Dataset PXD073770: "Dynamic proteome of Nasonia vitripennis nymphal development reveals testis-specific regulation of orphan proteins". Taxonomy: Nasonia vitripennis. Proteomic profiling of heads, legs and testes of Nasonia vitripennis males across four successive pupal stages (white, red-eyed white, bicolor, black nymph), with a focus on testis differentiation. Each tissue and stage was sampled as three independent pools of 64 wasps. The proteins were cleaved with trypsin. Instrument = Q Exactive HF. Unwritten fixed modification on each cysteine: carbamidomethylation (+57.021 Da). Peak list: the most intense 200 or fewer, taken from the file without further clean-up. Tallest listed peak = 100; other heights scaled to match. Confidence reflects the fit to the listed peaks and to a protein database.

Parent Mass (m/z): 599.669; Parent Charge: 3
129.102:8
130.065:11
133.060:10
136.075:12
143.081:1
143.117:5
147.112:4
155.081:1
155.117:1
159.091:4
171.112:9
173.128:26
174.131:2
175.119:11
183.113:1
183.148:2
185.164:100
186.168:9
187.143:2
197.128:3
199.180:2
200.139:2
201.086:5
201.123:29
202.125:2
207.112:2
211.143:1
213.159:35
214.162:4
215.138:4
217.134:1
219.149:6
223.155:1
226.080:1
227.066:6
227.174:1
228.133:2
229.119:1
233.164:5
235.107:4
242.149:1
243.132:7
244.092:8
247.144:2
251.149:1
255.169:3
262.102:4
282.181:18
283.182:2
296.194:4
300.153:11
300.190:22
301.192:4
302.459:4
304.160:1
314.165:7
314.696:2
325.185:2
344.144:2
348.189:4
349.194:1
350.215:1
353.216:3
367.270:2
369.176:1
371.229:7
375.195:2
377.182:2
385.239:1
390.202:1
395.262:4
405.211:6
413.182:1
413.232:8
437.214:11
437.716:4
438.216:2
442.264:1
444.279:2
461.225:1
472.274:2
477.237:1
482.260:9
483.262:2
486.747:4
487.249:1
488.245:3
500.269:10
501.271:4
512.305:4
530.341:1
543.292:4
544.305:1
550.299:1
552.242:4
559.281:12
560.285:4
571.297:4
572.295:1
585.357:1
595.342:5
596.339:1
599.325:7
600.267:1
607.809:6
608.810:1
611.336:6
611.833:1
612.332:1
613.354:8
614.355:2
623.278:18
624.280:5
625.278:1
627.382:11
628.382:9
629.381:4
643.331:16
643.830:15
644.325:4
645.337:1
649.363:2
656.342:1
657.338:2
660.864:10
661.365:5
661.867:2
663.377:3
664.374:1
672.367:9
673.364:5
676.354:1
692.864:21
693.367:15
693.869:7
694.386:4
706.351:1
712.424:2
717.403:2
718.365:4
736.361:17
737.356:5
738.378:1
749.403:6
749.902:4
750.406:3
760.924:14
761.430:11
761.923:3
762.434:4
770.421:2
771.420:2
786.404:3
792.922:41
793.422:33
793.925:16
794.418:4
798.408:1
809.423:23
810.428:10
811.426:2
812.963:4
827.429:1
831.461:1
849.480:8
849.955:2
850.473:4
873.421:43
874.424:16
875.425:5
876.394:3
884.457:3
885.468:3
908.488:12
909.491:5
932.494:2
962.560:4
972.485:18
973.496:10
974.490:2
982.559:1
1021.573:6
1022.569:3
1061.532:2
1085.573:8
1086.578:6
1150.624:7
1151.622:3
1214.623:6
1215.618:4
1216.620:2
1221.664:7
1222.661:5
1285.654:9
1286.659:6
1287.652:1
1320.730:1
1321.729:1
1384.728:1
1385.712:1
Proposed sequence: VISIVAELVHIAM[Oxidation]TER
Est. probability: 99%
Next best: nothing close
Modifications: oxidation on M13; Calculated monoisotopic mass: 1795.9866 Da; Explained intensity: 70%; Bond coverage: 14 of 15; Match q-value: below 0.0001; Source protein: Uncharacterized protein (100121819, A0A7M6W5T7); Precursor neutral mass: 1795.985 Da
Explained peaks: 143.117 [int. VA-CO], 171.112 [int. VA], 173.128 [int. IS-CO], 174.131 [int. IS-CO M+1], 175.119 [y1], 183.113 [int. IS-H2O], 185.164 [a2], 186.168 [a2 M+1], 201.086 [int. AE], 201.123 [int. IS], 202.125 [int. IS M+1], 213.159 [b2], 214.162 [b2 M+1], 215.138 [int. EL-CO], 223.155 [int. HI-CO], 243.132 [int. EL], 251.149 [int. HI], 282.181 [b3-H2O], 283.182 [b3-H2O M+1], 300.153 [int. VAE], 300.190 [b3], 301.192 [b3 M+1], 304.160 [y2], 350.215 [int. LVH], 371.229 [int. SIVA], 395.262 [b4-H2O], 405.211 [y3], 437.214 [y7 2+], 437.716 [y7 2+ M+1], 438.216 [y7 2+ M+2], 486.747 [y8 2+], 487.249 [y8 2+ M+1], 488.245 [y4-CH4SO], 543.292 [y9 2+], 552.242 [y4], 559.281 [y5-CH4SO], 560.285 [y5-CH4SO M+1], 607.809 [y10 2+], 623.278 [y5], 624.280 [y5 M+1], 625.278 [y5 M+2], 643.331 [y11 2+], 643.830 [y11 2+ M+1], 660.864 [y12-CH4SO 2+], 661.365 [y12-CH4SO 2+ M+1], 661.867 [y12-CH4SO 2+ M+2], 672.367 [y6-CH4SO], 692.864 [y12 2+], 693.367 [y12 2+ M+1], 693.869 [y12 2+ M+2], 712.424 [b7], 717.403 [y13-CH4SO 2+], 736.361 [y6], 749.403 [y13 2+], 749.902 [y13 2+ M+1], 750.406 [y13 2+ M+2], 760.924 [y14-CH4SO 2+], 761.430 [y14-CH4SO 2+ M+1], 792.922 [y14 2+], 793.422 [y14 2+ M+1], 793.925 [y14 2+ M+2], 809.423 [y7-CH4SO], 810.428 [y7-CH4SO M+1], 811.426 [y7-CH4SO M+2], 873.421 [y7], 874.424 [y7 M+1], 875.425 [y7 M+2], 908.488 [y8-CH4SO], 909.491 [y8-CH4SO M+1], 972.485 [y8], 973.496 [y8 M+1], 1021.573 [y9-CH4SO], 1022.569 [y9-CH4SO M+1], 1085.573 [y9], 1086.578 [y9 M+1], 1150.624 [y10-CH4SO], 1151.622 [y10-CH4SO M+1], 1214.623 [y10], 1215.618 [y10 M+1], 1216.620 [y10 M+2], 1285.654 [y11], 1286.659 [y11 M+1], 1287.652 [y11 M+2], 1320.730 [y12-CH4SO], 1321.729 [y12-CH4SO M+1], 1384.728 [y12]